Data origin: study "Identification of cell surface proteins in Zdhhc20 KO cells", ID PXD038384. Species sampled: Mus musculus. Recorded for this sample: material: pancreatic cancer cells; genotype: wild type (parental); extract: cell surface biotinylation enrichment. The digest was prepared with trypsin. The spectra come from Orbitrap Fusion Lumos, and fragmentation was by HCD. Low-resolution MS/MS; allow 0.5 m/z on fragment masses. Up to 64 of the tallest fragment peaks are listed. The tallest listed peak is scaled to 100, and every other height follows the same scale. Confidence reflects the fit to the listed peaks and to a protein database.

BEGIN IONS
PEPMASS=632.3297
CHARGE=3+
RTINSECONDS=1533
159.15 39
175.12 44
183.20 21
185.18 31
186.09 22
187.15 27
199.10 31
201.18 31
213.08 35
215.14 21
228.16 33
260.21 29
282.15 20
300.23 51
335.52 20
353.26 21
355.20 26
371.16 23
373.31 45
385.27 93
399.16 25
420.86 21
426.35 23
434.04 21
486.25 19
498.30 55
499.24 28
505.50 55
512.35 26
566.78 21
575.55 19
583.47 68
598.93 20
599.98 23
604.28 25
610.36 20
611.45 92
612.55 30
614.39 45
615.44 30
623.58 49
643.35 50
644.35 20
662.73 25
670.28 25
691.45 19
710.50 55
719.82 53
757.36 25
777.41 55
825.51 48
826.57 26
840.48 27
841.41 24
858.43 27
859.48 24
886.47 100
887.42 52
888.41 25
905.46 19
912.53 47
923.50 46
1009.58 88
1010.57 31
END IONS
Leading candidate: RGGNNNGSEPSDVIIPLR (confidence 0.99)
Modifications: none
Chemical formula: C78H131N27O28
Calculated monoisotopic mass: 1893.9657 Da
Precursor mass error: +0.8 ppm
Share of listed intensity explained: 38%
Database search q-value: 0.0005
From protein: Ephrin-B2 (Efnb2, P52800)
Protein positions: 280-297
Taxon: Mus musculus
Annotated peaks: y1 (175.12); y3 (385.27); y4 (498.30); y9^2+ (505.50); y5 (611.45); y5 iso1 (612.55); b7 (670.28); y6 (710.50); b8 (757.36); y7 (825.51); y7 iso1 (826.57); b9 (886.47); b9 iso1 (887.42); y8 (912.53); y9 (1009.58); y9 iso1 (1010.57)